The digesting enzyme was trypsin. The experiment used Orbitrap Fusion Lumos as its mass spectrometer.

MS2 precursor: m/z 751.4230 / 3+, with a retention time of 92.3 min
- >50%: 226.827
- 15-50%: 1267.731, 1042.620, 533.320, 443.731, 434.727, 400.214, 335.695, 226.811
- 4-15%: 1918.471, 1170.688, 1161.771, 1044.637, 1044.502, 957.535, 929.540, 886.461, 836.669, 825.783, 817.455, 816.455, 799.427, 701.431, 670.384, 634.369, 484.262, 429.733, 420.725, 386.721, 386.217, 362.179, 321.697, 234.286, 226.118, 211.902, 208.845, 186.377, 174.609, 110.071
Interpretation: [TMTpro]-LDHESVPQLIDNLLSVR, high
Molecular formula: C93[13C]7H167N25[15N]2O31; Calculated monoisotopic mass: 2251.2497 Da; Error: -1.1 ppm; Explained intensity: 57%; Neutral mass: 2251.247 Da; Residues whose order the peaks leave open: L1-D2, N12-R17
Explained peaks:
110.071	H immonium
226.118	int. PQ
335.695	b3^2
400.214	b4^2
434.727	b5-H2O^2
443.731	b5^2
484.262	b6-H2O^2
533.320	b2
634.369	y11^2
670.384	b3
701.431	y6
799.427	b4
816.455	y7
817.455	y7 isotope
886.461	b5
929.540	y8
1042.620	y9
1170.688	y10
1267.731	y11